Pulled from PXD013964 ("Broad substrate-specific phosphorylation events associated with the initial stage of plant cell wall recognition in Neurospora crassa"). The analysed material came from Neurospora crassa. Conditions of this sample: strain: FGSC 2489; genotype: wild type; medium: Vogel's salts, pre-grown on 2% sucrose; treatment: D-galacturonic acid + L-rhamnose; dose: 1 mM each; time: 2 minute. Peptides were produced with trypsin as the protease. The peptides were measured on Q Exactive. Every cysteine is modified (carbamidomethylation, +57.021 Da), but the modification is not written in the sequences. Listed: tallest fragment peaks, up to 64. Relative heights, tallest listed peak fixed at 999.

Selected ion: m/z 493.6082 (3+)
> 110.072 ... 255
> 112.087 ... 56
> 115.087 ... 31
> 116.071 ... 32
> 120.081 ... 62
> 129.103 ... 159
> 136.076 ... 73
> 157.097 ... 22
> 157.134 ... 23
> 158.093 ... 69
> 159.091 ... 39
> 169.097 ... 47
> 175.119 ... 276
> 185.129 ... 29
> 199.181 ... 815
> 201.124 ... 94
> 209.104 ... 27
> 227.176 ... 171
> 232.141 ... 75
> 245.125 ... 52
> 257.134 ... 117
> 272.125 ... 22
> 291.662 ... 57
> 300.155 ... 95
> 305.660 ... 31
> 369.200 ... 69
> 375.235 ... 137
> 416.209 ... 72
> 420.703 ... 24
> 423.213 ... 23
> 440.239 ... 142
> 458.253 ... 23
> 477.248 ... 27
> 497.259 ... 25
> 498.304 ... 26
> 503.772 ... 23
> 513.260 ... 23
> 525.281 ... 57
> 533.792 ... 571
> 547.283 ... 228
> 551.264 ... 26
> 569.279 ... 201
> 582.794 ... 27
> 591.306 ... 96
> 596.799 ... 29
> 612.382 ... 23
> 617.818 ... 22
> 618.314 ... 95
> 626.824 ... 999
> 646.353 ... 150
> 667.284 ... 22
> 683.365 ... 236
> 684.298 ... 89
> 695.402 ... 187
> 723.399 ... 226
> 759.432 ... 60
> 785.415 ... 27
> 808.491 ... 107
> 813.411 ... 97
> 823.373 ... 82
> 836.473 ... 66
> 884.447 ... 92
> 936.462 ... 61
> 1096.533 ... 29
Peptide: LIADILRDEAHGR, probability 99%
Elemental formula: C63H107N21O20 | Error: +1.8 ppm | Explained intensity: 65% | From protein: ATP-dependent 6-phosphofructokinase (emp-3, Q7SI23) | Observed mass: 1477.803 Da | Order not fixed by the main ion series: R7-D8
Marked peaks: y11²⁺ = 626.824, a2 = 199.181, y9²⁺ = 533.792, y1 = 175.119, imm. H = 110.072, y12²⁺ = 683.365, y5 = 569.279, b2 = 227.176, y4 = 440.239, y10²⁺ = 591.306, internal IAD = 300.155, y11-NH3²⁺ = 618.314, y7-NH3 = 823.373, y2 = 232.141, y1-NH3 = 158.093, y3 = 369.200, y8-NH3 = 936.462, y9-NH3²⁺ = 525.281, imm. R-NH3 = 112.087, internal IA = 185.129, y10-NH3²⁺ = 582.794, y8²⁺ = 477.248, internal AH = 209.104, internal DILR = 498.304, y5-H2O = 551.264, y7²⁺ = 420.703, internal IA-CO = 157.134, y4-NH3 = 423.213, y11-H2O²⁺ = 617.818, y6-NH3 = 667.284